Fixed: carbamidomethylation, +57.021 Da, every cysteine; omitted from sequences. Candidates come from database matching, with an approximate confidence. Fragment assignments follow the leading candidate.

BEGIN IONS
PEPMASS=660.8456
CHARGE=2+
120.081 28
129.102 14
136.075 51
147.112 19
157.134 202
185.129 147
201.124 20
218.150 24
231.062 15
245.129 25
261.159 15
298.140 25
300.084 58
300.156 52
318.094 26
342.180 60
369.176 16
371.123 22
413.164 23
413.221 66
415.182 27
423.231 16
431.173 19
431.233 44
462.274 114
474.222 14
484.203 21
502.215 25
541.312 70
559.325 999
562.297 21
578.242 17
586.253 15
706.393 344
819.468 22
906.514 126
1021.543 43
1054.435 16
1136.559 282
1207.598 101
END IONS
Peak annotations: 147.112 -> y1 +K, 218.150 -> y2 +A, 462.274 -> y4 +PF, 559.325 -> y5 +P, 706.393 -> y6 +F, 819.468 -> y7 +L, 906.514 -> y8 +S, 1021.543 -> y9 +D, 1136.559 -> y10 +N[Deamidated], 1207.598 -> y11 +A, 185.129 -> b2 +LA, 300.156 -> b3 +N[Deamidated], 415.182 -> b4 +D, 502.215 -> b5 +S, 129.102 -> y1-H2O, 201.124 -> y2-NH3, 484.203 -> b5-H2O, 157.134 -> a2, 474.222 -> a5, 231.062 -> int N[Deamidated]D, 245.129 -> int FP, 261.159 -> int LF, 300.084 -> int N[Deamidated]DS-H2O, 318.094 -> int N[Deamidated]DS, 342.180 -> int FPP, 413.221 -> int PPFA, 120.081 -> F immonium
Ranked matches:
* LAN[Deamidated]DSLFPPFAK (confidence 99%)
Molecular formula: C63H93N13O18 | Calculated monoisotopic mass: 1319.6762 Da | Mass error: +0.4 ppm | Matched intensity: 89% | Bonds covered: 10 of 11 | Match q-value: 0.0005 | Protein: Eukaryotic translation initiation factor 4 gamma 3 isoform X1 (LOC113495640, A0A7E5VPR5) | Species: Trichoplusia ni | Observed mass: 1319.677 Da | Residues whose order the peaks leave open: P9-F10

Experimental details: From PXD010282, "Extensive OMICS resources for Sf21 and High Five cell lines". Species in the dataset: Spodoptera frugiperda and Trichoplusia ni. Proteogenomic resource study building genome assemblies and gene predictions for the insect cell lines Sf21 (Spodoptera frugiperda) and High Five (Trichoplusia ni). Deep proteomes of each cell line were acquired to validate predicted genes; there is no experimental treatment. The sample: strain: High Five; material: cells; extract: tryptic peptides, high pH reversed-phase prefractionated; method: MaxQuant Andromeda peak list, HCD FTMS. Digestion was done with trypsin. The software merged each recognised isotope cluster into one peak at charge 1.